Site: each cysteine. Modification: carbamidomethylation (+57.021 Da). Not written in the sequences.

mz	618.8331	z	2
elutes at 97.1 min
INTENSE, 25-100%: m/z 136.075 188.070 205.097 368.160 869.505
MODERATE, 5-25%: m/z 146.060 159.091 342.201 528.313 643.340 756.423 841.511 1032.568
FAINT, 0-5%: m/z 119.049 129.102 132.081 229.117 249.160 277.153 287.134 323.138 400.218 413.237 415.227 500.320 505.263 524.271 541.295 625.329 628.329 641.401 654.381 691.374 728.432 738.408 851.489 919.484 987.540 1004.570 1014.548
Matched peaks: 205.097 = y1, 368.160 = y2, 415.227 = b4, 528.313 = b5, 643.340 = b6, 756.423 = b7, 869.505 = b8, 1032.568 = b9, 625.329 = b6-H2O, 738.408 = b7-H2O, 851.489 = b8-H2O, 500.320 = a5, 728.432 = a7, 841.511 = a8, 1004.570 = a9, 229.117 = internal ID, 249.160 = internal LY-CO, 277.153 = internal LY, 287.134 = internal SQA, 342.201 = internal IDL, 400.218 = internal SQAI, 413.237 = internal AIDL, 505.263 = internal DLLY, 136.075 = imm Y, 159.091 = imm W
Putative IDs: {"KSQAIDLLYW": "99%"}
Elemental formula: C59H89N13O16; Precursor mass error: -2.7 ppm; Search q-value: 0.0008; Protein's organism: Homo sapiens; Order taken from the database: K1-A4

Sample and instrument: Derived from Homo sapiens. Conditions of this sample: material: prefrontal cortex, sarkosyl-insoluble filament extract; clinical group: FTLD-TDP type C; extract: sarkosyl-insoluble, chymotrypsin digest; fraction: 1. Proteins were subjected to digestion with chymotrypsin. Instrument = Q Exactive Plus; fragmentation = HCD.